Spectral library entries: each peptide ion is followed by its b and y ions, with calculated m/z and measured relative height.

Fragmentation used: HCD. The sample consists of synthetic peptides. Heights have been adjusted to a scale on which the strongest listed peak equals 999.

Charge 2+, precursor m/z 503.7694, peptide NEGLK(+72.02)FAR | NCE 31
175.119 269 y1
244.093 397 b2
246.156 150 y2
297.174 37 y4(2+)
301.114 239 b3
353.716 22 y5(2+)
382.227 57 y6(2+)
393.224 466 y3
414.198 19 b4
593.341 562 y4
614.314 3 b5
706.425 145 y5
763.446 999 y6
892.489 77 y7

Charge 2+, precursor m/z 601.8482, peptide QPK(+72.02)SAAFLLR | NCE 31
175.119 659 y1
226.119 61 b2
288.203 323 y2
328.174 14 b6(2+)
401.287 266 y3
401.708 21 b7(2+)
426.235 20 b3
489.293 36 y8(2+)
513.267 22 b4
537.819 213 y9(2+)
548.355 234 y4
619.393 407 y5
690.430 448 y6
777.462 999 y7
977.578 358 y8
1028.578 36 b9
1074.631 36 y9

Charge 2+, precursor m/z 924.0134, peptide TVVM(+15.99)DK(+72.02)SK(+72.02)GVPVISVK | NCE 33
147.113 185 y1
201.123 361 b2
246.181 100 y2
300.192 153 b3
333.213 477 y3
446.297 252 y4
447.227 64 b4
562.254 116 b5
642.419 999 y6
741.487 69 y7
762.370 42 b6
798.508 353 y8
849.402 45 b7
998.624 175 y9
1085.656 350 y10
1106.540 33 b9
1205.608 29 b10
1285.773 109 y11
1400.800 145 y12
1547.835 54 y13

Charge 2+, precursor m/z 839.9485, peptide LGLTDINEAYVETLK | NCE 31
147.113 515 y1
171.113 740 b2
260.197 140 y2
284.197 493 b3
361.245 400 y3
385.245 380 b4
490.287 625 y4
500.271 717 b5
589.356 461 y5
590.316 6 y10(2+)
613.356 63 b6
727.398 8 b7
752.419 441 y6
783.406 15 y14(2+)
823.456 655 y7
856.441 118 b8
952.499 497 y8
1066.542 999 y9
1090.542 80 b10
1179.626 332 y10
1189.610 32 b11
1294.652 575 y11
1395.700 330 y12
1508.784 6 y13
1565.806 16 y14

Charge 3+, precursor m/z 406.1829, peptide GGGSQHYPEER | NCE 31
115.050 656 b2
175.119 999 y1
259.104 8 b4
262.614 52 b6(2+)
265.632 245 y4(2+)
304.162 355 y2
347.164 35 y5(2+)
387.162 24 b5
415.693 200 y6(2+)
433.204 155 y3
479.723 84 y7(2+)
523.239 254 y8(2+)
530.257 707 y4
551.749 345 y9(2+)
580.260 37 y10(2+)
687.284 12 b7
693.320 317 y5
830.379 140 y6
958.438 4 y7

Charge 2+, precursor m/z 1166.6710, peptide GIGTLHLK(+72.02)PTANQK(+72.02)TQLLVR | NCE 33
171.113 73 b2
175.119 316 y1
579.325 370 b6
692.409 330 b7
892.525 321 b8
1440.817 999 y12
1640.933 219 y13
1754.017 106 y14

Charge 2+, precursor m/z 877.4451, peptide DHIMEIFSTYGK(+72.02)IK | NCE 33
147.113 113 y1
253.093 999 b2
260.197 48 y2
366.177 415 b3
460.313 34 y3
497.218 42 b4
517.334 103 y4
626.260 76 b5
680.398 50 y5
739.344 36 b6
781.445 51 y6
868.477 54 y7
1015.546 100 y8
1128.630 20 y9
1257.672 50 y10

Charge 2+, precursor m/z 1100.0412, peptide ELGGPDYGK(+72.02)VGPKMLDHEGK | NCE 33
147.113 797 y1
204.134 374 y2
243.134 988 b2
300.155 205 b3
357.177 999 b4
454.230 309 b5
569.257 265 b6
1370.695 190 b13

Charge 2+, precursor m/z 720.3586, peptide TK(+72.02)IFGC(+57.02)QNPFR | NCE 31
175.119 396 y1
302.171 999 b2
310.176 6 b5(2+)
322.187 51 y2
415.255 347 b3
419.240 97 y3
533.283 64 y4
559.769 16 b9(2+)
569.777 7 y9(2+)
661.342 49 y5
779.376 2 b6
878.394 72 y7

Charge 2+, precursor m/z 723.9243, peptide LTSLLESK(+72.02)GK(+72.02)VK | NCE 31
147.113 581 y1
215.139 763 b2
246.181 195 y2
302.171 315 b3
415.255 368 b4
446.297 82 y3
503.319 443 y4
516.800 123 y8(2+)
528.339 49 b5
573.342 101 y9(2+)
703.435 104 y5
744.414 84 b7
790.467 999 y6
919.509 939 y7
1032.594 901 y8
1145.678 404 y9
1201.667 79 b10
1232.710 318 y10
1333.757 38 y11

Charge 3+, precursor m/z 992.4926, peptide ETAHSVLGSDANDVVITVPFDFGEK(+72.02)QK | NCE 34
147.113 75 y1
439.194 45 b4
475.287 139 y3
499.233 86 b10(2+)
534.751 41 b11(2+)
584.288 93 y9(2+)
625.294 147 b6
649.286 331 b13(2+)
661.352 110 y5
698.821 84 b14(2+)
738.378 184 b7
795.400 55 b8
808.420 172 y6
882.432 39 b9
923.447 132 y7
997.458 72 b10
1068.496 82 b11
1070.515 81 y8
1167.568 999 y9
1182.539 32 b12
1266.636 76 y10
1297.566 246 b13
1367.684 140 y11
1396.634 110 b14
1495.702 112 b15
1579.837 50 y13

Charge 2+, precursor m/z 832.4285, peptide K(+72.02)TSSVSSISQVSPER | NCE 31
175.119 257 y1
302.171 543 b2
304.162 17 y2
375.187 47 b7(2+)
389.203 319 b3
401.214 342 y3
401.706 3 y7(2+)
476.235 109 b4
488.246 578 y4
539.275 133 b10(2+)
545.280 8 y10(2+)
575.304 40 b5
587.315 225 y5
662.336 56 b6
715.373 113 y6
732.370 30 y14(2+)
802.405 652 y7
862.452 23 b8
915.489 142 y8
1002.521 265 y9
1089.553 999 y10
1176.611 6 b11
1188.622 224 y11
1263.643 13 b12
1275.654 158 y12
1362.686 451 y13
1463.734 103 y14